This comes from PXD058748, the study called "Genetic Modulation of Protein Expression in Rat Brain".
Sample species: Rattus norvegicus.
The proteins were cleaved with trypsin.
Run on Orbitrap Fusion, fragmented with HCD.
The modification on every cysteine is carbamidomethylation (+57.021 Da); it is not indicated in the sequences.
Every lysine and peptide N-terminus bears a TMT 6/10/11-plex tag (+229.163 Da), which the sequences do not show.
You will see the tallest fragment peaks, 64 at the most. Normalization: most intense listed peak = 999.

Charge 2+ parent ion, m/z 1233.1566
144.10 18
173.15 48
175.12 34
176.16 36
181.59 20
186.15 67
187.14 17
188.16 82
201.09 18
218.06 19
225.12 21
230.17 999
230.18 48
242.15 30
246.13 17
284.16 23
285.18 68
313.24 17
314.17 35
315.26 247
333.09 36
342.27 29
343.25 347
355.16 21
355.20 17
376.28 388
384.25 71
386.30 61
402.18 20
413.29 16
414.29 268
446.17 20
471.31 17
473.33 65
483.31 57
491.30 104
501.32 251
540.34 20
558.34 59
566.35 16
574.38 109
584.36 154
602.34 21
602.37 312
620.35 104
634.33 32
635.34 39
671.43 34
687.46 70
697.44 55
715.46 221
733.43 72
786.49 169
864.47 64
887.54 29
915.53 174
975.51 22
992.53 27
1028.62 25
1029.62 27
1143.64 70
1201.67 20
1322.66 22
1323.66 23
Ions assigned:
ion	m/z
AE internal	201.09
GC internal	218.06
tag ion	230.17
LQ internal	242.15
LAE internal	314.17
a1	315.26
DGC internal	333.09
b1	343.25
y1	376.28
a2	386.30
CLQ internal	402.18
b2	414.29
LDGC internal	446.17
a3	473.33
b3-18	483.31
y2	491.30
b3	501.32
a4	574.38
b4-18	584.36
y3-18	602.34
b4	602.37
y3	620.35
a5	687.46
b5-18	697.44
b5	715.46
y4	733.43
b6	786.49
y5	864.47
a7	887.54
b7	915.53
y6-17	975.51
y6	992.53
b8	1028.62
b8 isotope	1029.62
b9	1143.64
y9	1322.66
y9 isotope	1323.66
Suggested sequence: LASTLAELDGCLQMLEDK
Estimated probability: 99%
PTMs: only the fixed ones
Chemical formula: C100[13C]8H183N23[15N]2O35S2
Calculated monoisotopic mass: 2464.2959 Da
Precursor mass error: +1.1 ppm
Share of listed intensity explained: 84%
Bonds covered: 15 of 17
Protein match: glutathione transferase (Gstt3, A0A8I6GKZ0)
Protein's organism: Rattus norvegicus
Neutral mass: 2464.299 Da